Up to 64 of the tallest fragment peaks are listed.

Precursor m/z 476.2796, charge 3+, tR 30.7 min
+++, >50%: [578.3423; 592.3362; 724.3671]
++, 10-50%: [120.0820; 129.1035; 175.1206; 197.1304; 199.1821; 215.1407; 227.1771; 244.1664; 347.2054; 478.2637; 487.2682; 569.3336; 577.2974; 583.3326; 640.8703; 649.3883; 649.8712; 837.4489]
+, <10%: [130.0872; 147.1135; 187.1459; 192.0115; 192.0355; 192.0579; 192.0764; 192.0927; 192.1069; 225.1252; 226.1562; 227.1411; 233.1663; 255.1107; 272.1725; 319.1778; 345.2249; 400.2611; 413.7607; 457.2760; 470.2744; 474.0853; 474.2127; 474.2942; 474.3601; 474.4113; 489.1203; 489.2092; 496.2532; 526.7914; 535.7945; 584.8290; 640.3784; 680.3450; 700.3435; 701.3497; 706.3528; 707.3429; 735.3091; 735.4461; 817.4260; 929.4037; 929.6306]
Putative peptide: ELDRFGVRPLPK [almost certain, 99%]
Formula: C65H107N19O17
Mass error: +5.4 ppm
Bonds covered: 6 of 11
Source protein: Structure-specific endonuclease subunit SLX4 (SLX4, Q8IY92)
Residues: 1577-1588
Organism: Homo sapiens
Residues the ladder does not order: L2-V7
Fragment assignments: 592.34 [b10^2+] | 583.33 [b10-18^2+] | 120.08 [F immonium] | 129.10 [y1-18] | 478.26 [b8-18^2+] | 244.17 [y2] | 640.87 [b11^2+] | 215.14 [a2] | 487.27 [b8^2+] | 649.39 [y11^2+] | 526.79 [b9-18^2+] | 496.25 [b4-18] | 470.27 [precursor-18^3+] | 226.16 [y2-18] | 535.79 [b9^2+] | 147.11 [y1] | 130.09 [y1-17] | 817.43 [b7] | 225.13 [b2-18] | 227.14 [y2-17] | 700.34 [b6-18]

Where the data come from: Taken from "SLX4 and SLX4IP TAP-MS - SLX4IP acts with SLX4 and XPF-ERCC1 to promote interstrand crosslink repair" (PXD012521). The sample was taken from Homo sapiens. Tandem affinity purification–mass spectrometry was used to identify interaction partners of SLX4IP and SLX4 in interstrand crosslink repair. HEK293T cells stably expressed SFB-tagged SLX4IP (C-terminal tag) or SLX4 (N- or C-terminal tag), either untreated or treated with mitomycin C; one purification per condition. Recorded for this sample: strain: HEK293T; material: cells; treatment: mitomycin C; dose: 100 ng/ml; time: 24 h; extract: tandem affinity purification (streptavidin and S-protein beads). enzyme=trypsin. The fragmentation method was HCD, and the measurements were made on Q Exactive.